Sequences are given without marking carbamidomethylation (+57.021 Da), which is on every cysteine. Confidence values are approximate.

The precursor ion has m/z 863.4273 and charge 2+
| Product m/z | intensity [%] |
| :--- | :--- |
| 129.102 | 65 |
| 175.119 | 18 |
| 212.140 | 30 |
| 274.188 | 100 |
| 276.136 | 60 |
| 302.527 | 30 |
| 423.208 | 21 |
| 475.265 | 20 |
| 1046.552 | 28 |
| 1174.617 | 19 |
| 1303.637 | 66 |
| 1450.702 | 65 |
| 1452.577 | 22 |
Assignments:
ion	m/z
y2	274.188
y12	1303.637
y13	1450.702
b2	276.136
b2-CH4SO	212.140
y10	1046.552
b3	423.208
y5	475.265
y11	1174.617
y1	175.119
ID: M[Oxidation]KFEQDELTISGGVR
Match probability: 99%
Chemical formula: C73H120N20O26S
Monoisotopic mass: 1724.8403 Da
Backbone bonds with an ion: 7 of 14
Neutral mass: 1724.840 Da
Order not shown by the fragments: M1-K2, D6-I10, S11-G13

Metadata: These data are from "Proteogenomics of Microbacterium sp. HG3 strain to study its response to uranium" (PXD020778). Source organism: Microbacterium sp. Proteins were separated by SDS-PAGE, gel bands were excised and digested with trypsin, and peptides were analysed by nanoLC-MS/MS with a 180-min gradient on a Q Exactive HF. Recorded for this sample: strain: HG3. The digest was prepared with trypsin. Which instrument? Q Exactive HF.